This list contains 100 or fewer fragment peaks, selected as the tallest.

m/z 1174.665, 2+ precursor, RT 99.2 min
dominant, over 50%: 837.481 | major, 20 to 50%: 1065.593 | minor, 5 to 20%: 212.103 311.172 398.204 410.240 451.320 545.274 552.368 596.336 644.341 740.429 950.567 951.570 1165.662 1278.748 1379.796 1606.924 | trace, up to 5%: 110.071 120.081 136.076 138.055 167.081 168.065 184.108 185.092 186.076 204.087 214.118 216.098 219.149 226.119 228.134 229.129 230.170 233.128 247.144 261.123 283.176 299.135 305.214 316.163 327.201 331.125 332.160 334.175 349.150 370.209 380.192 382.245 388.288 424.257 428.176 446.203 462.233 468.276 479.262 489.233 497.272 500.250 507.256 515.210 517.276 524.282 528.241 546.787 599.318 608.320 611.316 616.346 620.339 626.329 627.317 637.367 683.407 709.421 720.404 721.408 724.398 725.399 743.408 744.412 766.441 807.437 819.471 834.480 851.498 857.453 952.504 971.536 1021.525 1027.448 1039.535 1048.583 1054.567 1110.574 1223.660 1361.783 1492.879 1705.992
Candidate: VFSPNVVNLTLVDLPGMTK[+304.2071] (very strong, 99%)
Chemical formula: C101[13C]7H179N23[15N]2O30S; Calculated monoisotopic mass: 2347.3146 Da; Matched intensity: 64%; Bonds covered: 13 of 18; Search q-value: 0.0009; Protein match: Dynamin-1-like protein (Dnm1l, O35303); Protein positions: 147-165; Residues the ladder does not order: V1-F2, P4-N5, L9-V12
Peaks accounted for: 120.081 -> imm F | 167.081 -> internal SP-H2O | 184.108 -> internal PN-CO | 185.092 -> internal SP | 212.103 -> internal PN | 214.118 -> internal NV | 219.149 -> a2 | 228.134 -> internal NL | 247.144 -> b2 | 299.135 -> internal SPN | 305.214 -> cleaved tag | 311.172 -> internal PNV | 316.163 -> b3-H2O | 327.201 -> internal VNL | 332.160 -> internal FSP | 334.175 -> b3 | 398.204 -> internal SPNV | 410.240 -> internal PNVV | 446.203 -> internal FSPN | 451.320 -> y1 | 517.276 -> a5 | 524.282 -> internal PNVVN | 528.241 -> b5-NH3 | 545.274 -> b5 | 552.368 -> y2 | 616.346 -> a6 | 626.329 -> b6-H2O | 627.317 -> b6-NH3 | 637.367 -> internal PNVVNL | 644.341 -> b6 | 683.407 -> y3 | 725.399 -> b7-H2O | 740.429 -> y4 | 743.408 -> b7 | 819.471 -> y5-H2O | 837.481 -> y5 | 857.453 -> b8 | 950.567 -> y6 | 1054.567 -> b10-NH3 | 1065.593 -> y7 | 1165.662 -> p-H2O 2+

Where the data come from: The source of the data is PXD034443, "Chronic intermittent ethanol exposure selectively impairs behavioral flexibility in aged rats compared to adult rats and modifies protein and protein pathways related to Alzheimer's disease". The sample was obtained from Rattus norvegicus. Recorded for this sample: material: hippocampus; time: young adult (8 weeks old at start); tmt mix: ethanol gavage and water gavage rats; fraction: 15. Cleaved with trypsin. Instrument of acquisition: Q Exactive HF.